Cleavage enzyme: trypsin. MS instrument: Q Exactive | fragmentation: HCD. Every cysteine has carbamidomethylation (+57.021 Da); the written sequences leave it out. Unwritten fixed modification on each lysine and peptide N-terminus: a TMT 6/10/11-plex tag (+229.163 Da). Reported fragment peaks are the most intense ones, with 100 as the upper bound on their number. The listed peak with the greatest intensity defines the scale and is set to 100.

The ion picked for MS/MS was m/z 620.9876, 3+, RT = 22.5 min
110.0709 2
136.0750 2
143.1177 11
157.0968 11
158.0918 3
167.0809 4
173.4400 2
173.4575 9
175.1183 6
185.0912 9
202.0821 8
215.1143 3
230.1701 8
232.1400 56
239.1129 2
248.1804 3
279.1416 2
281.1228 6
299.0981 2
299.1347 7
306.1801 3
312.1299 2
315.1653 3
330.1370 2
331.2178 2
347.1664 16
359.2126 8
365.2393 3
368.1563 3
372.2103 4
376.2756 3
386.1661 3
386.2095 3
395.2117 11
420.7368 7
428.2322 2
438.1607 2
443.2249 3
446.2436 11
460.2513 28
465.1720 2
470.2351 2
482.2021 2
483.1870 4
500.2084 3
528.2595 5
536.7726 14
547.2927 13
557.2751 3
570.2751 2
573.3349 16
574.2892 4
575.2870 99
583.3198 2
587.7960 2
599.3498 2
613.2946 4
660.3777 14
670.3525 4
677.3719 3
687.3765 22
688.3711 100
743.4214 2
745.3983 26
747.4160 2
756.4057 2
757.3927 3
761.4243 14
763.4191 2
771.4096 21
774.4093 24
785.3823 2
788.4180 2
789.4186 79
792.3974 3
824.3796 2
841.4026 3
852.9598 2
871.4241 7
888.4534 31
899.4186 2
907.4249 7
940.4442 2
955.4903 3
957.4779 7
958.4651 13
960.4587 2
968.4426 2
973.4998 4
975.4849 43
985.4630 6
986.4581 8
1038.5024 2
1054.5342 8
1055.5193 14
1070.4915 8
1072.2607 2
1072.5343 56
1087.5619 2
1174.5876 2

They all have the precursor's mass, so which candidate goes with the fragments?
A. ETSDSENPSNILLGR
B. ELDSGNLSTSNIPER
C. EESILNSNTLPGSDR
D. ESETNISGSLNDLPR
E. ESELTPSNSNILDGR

ESELTPSNSNILDGR, option E. The counts of b and y ions that match are 5 for A, 2 for B, 5 for C, 4 for D and 18 for E.

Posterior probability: 99%
Fragment ions: b4 688.37, b3 575.29, b5 789.42, y10 1072.53, y2 232.14, y9 975.48, y8 888.45, y4 460.25, y7 774.41, y6 687.38, b5-H2O 771.41, y5 573.33, y3 347.17, a5 761.42, a4 660.38, y10 2+ 536.77, y10-NH3 1055.52, y9-NH3 958.47, a3 547.29, internal-PS-CO 157.10, b2 446.24, internal-PS 185.09, cleaved tag 230.17, y10-H2O 1054.53, b1 359.21, internal-SN 202.08, y8-NH3 871.42, internal-PSN 299.13, y9-H2O 957.48, y1 175.12, internal-PSN-H2O 281.12, y10-NH3 2+ 528.26, b7 973.50, internal-PS-H2O 167.08, internal-PSNSNI 613.29, b7-H2O 955.49, b3-H2O 557.28, y1-NH3 158.09, internal-PSNSN 500.21, internal-SNI 315.17, internal-PSNS 386.17, y2-NH3 215.11, y4-NH3 443.22, a1 331.22, y7-H2O 756.41, y3-NH3 330.14, b2-H2O 428.23, b9 1174.59